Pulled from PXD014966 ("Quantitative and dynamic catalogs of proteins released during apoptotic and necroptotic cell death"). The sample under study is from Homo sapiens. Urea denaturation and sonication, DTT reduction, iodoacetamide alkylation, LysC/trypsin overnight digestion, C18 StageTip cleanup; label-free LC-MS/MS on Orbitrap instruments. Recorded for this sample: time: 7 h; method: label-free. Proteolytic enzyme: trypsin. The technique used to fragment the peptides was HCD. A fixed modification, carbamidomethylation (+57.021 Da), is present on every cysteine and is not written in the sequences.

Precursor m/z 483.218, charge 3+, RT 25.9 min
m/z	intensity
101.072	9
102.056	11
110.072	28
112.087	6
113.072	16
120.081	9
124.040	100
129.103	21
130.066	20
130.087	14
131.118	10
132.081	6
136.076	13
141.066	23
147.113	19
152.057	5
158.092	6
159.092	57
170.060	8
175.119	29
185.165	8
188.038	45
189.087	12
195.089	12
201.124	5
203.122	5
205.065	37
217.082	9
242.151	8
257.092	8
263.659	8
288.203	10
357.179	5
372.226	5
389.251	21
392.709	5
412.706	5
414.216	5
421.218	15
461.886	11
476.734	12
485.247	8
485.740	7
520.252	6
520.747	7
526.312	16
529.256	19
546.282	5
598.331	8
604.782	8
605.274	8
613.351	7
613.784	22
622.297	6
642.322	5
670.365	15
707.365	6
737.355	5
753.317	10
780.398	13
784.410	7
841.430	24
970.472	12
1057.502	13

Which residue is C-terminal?
Arginine, i.e. R.

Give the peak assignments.
175.12: y1 +R | 288.20: y2 +I | 389.25: y3 +T | 526.31: y4 +H | 263.66: y4 2+ | 670.37: y6 +GS | 784.41: y7 +N | 392.71: y7 2+ | 841.43: y8 +G | 421.22: y8 2+ | 970.47: y9 +E | 485.74: y9 2+ | 1057.50: y10 +S | 529.26: y10 2+ | 622.30: y11 2+ +W | 205.07: b2 +GM(ox) | 158.09: y1-NH3 | 372.23: y3-NH3 | 412.71: y8-NH3 2+ | 476.73: y9-H2O 2+ | 520.25: y10-H2O 2+ | 520.75: y10-NH3 2+ | 613.78: y11-NH3 2+ | 141.07: b2-CH4SO | 461.89: parent-CH4SO 3+ | 189.09: internal-SE-CO | 217.08: internal-SE | 102.06: Imm-E | 110.07: Imm-H | 112.09: Imm-R-NH3 | 159.09: Imm-W

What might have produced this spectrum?
GM(ox)WSEGNGSHTIR
Reliability: 0.99

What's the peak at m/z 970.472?
That peak, m/z 970.472, is y9: the last 9 residues (EGNGSHTIR), charge 1+.